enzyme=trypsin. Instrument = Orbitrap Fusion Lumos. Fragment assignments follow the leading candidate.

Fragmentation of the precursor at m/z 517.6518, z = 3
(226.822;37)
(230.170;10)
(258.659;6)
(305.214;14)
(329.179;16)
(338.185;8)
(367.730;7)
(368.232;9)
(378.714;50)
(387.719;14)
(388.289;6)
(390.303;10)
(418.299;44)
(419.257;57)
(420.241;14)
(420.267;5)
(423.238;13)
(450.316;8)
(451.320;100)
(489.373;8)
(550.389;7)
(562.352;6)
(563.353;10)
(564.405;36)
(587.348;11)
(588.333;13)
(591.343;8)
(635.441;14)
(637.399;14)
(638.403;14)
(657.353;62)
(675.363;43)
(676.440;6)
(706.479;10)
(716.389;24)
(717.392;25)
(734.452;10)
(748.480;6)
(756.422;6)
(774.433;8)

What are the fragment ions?
305.214  intact tag
420.241  b1
451.320  y1
564.405  y2
588.333  b3
635.441  y3
657.353  b4-H2O
675.363  b4
706.479  y4
756.422  b5-H2O
774.433  b5

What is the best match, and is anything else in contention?
[TMTpro]-DPASVAAAIK[TMTpro] - almost certain

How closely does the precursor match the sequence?
Calculation gives m/z 517.6514, hence an error of +0.7 ppm.

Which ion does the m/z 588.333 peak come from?
m/z 588.333 corresponds to b3, i.e. the first 3 residues (DPA), charge 1+.

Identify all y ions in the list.
y1, y2, y3 and y4.

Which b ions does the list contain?
b1, b3, b4 and b5.